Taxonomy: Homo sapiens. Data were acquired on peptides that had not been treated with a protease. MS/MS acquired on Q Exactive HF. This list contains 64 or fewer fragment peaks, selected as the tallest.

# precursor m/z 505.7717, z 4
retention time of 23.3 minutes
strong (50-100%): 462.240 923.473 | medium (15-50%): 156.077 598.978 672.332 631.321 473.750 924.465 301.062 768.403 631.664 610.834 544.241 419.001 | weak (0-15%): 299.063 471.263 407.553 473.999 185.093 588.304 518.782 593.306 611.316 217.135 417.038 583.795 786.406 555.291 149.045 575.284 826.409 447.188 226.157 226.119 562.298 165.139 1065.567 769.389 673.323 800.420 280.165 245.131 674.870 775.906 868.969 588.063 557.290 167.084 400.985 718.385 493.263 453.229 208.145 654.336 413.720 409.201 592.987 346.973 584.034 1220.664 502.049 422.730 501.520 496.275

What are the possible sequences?
KPPFSDKPSIPAGRSLGEH
Match probability: 0.99
Alternatives: -

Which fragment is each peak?
462.24 [y9++] | 923.47 [y9] | 156.08 [y1] | 598.98 [y17+++] | 672.33 [b6] | 631.32 [y18+++] | 473.75 [y18++++] | 610.83 [y12++] | 544.24 [internal PPFSD] | 407.55 [y12+++] | 474.00 [y18++++ 13C] | 185.09 [internal PS] | 518.78 [y10++] | 217.14 [internal PF-CO] | 575.28 [internal PFSDK] | 826.41 [y8] | 447.19 [internal PFSD] | 226.16 [b2] | 226.12 [internal PAG] | 562.30 [y11++] | 800.42 [b7] | 245.13 [internal PF] | 674.87 [y13++] | 775.91 [y15++] | 167.08 [internal PS-H2O] | 453.23 [y9-H2O++] | 208.15 [b2-H2O] | 654.34 [b6-H2O] | 413.72 [y8++] | 501.52 [p-NH3++++]